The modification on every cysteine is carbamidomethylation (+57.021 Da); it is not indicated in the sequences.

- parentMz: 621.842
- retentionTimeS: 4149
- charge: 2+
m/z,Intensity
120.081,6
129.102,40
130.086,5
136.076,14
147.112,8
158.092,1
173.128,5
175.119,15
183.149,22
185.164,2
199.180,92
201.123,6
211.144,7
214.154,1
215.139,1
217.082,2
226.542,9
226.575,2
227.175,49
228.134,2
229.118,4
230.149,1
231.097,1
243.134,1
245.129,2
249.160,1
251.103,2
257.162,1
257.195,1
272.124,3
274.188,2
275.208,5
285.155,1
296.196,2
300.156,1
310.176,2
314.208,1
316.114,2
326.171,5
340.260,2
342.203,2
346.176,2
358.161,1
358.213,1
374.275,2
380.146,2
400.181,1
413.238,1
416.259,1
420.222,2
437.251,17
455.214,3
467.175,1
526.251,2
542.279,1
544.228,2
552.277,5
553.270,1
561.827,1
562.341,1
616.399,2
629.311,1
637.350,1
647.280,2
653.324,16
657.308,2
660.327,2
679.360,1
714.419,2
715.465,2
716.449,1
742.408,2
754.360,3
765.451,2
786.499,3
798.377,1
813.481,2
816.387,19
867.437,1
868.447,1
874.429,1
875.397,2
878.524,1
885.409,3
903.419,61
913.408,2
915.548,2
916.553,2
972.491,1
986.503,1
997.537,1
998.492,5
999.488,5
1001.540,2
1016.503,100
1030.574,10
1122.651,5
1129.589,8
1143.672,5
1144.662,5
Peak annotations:
y1 +R: 175.119
y2 +V: 274.188
y3 +Y: 437.251
y4 +D: 552.277
y5 +T: 653.324
y6 +Y: 816.387
y7 +S: 903.419
y8 +L: 1016.503
y9 +I: 1129.589
b2 +II: 227.175
b3 +L: 340.260
y1-NH3: 158.092
y2-NH3: 257.162
y3-NH3: 420.222
y6-H2O: 798.377
y6-NH3++: 400.181
y7-H2O: 885.409
y8-H2O: 998.492
a2: 199.180
LS-CO internal: 173.128
LS internal: 201.123
TD internal: 217.082
SY internal: 251.103
ILS-H2O internal: 296.196
ILS internal: 314.208
YTD internal: 380.146
SYTD internal: 467.175
immonium Y: 136.076
y8-H2O M+1: 999.488
Putative peptide: IILSYTDYVR, 99%
Molecular formula: C58H91N13O17; Calculated mass: 1241.6656 Da; Explained intensity: 66%; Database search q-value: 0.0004; Organism: Fervidobacterium pennivorans; Measured neutral mass: 1241.669 Da; Residues the ladder does not order: none

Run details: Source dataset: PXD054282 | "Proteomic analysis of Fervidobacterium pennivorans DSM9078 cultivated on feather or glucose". The analysed material came from Fervidobacterium pennivorans DSM 9078. The sample: strain: DSM 9078; genome: CP003260. Proteolysis was carried out with trypsin. Recorded on Orbitrap Exploris 480.